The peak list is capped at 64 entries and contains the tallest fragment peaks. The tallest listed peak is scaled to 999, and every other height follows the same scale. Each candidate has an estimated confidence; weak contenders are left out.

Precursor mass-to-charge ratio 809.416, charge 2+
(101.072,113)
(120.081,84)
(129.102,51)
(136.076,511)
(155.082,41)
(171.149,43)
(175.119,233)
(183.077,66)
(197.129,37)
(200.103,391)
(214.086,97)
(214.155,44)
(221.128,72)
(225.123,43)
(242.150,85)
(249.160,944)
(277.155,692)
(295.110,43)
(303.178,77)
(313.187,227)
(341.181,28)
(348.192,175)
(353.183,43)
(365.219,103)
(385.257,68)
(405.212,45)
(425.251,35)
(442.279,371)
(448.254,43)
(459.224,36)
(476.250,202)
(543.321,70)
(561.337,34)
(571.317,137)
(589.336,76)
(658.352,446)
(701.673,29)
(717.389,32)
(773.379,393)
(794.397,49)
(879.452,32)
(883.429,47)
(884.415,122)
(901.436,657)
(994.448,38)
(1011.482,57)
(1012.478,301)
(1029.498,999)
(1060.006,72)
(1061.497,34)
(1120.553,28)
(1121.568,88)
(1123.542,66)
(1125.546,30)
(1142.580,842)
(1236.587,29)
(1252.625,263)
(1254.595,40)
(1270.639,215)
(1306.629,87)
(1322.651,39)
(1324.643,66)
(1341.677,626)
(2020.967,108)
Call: YIAQLQQDSEGPIR - 99%
PTMs: none
Elemental formula: C70H112N20O24
Monoisotopic mass: 1616.8158 Da
Cleavages seen: 11 of 13
Protein: Protein kinase domain-containing protein (Tb10.70.6740, Q38CA8)
Species: Trypanosoma brucei
Neutral mass: 1616.817 Da
Order not shown by the fragments: Y1-I2, P12-I13
Ion assignments: y9 at 1029.498, a2 at 249.160, y10 at 1142.580, b2 at 277.155, y8 at 901.436, y12 at 1341.677, Y immonium at 136.076, y6 at 658.352, y7 at 773.379, int(AQ) at 200.103, y4 at 442.279, y9-NH3 at 1012.478, y11-H2O at 1252.625, y1 at 175.119, int(IAQ) at 313.187, y11 at 1270.639, b4 at 476.250, b3 at 348.192, y5 at 571.317, y8-NH3 at 884.415, Q immonium at 101.072, int(QL) at 242.150, b5 at 589.336, y3 at 385.257, y12-NH3 at 1324.643, y9-H2O at 1011.482, y8-H2O at 883.429, int(QL-CO) at 214.155, a4 at 448.254, int(GP) at 155.082, b4-NH3 at 459.224, y4-NH3 at 425.251, a5 at 561.337, b6 at 717.389, y10-NH3 at 1125.546

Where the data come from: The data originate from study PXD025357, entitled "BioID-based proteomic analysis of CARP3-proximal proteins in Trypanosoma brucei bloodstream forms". Sample species: Trypanosoma brucei. Experimental condition: material: cells; time: bloodstream form. Proteolysis: trypsin. The instrument in this experiment was Q Exactive. Fragment peaks have been charge-reduced to 1+ wherever their charge could be determined.